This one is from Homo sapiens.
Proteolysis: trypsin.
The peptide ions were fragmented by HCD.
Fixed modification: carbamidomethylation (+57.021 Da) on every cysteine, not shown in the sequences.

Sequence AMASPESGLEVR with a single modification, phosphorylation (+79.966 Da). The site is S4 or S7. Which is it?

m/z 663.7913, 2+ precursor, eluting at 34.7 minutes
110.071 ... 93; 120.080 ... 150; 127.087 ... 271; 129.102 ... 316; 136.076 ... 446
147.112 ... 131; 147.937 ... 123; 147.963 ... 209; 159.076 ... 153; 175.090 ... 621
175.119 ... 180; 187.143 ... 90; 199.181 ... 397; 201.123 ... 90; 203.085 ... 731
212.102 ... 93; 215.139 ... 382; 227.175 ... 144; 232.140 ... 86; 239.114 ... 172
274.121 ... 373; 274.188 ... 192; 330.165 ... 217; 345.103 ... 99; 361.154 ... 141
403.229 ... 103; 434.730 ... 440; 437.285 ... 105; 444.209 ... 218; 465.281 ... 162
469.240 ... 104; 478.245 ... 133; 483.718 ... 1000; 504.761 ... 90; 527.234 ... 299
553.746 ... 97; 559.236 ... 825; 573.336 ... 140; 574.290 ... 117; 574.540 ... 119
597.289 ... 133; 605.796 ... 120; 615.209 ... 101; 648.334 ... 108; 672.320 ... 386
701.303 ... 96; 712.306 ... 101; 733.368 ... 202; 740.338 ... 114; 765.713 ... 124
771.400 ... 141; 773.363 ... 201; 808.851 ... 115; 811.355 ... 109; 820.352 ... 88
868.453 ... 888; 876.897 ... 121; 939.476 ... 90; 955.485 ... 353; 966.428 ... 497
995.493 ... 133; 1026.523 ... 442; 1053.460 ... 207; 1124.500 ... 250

The location is S7: AMASPES[Phospho]GLEVR. There is a fit between b4 at 361.154, y8^2+ at 483.718 and y8 at 966.428 and S7, and none between b4 at 361.154, y8^2+ at 483.718 and y8 at 966.428 and S4.

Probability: 0.99
Assigned peaks: 483.718 [y8^2+], 868.453 [y8-H3PO4], 203.085 [b2], 175.090 [a2], 966.428 [y8], 1026.523 [y10-H3PO4], 434.730 [y8-H3PO4^2+], 274.121 [b3], 955.485 [y9-H3PO4], 527.234 [y9^2+], 1124.500 [y10], 1053.460 [y9], 274.188 [y2], 175.119 [y1], 159.076 [int AS], 771.400 [y7-H3PO4], 361.154 [b4], 573.336 [y5], 478.245 [y9-H3PO4^2+], 740.338 [y6], 403.229 [y3], 553.746 [y10-H2O^2+]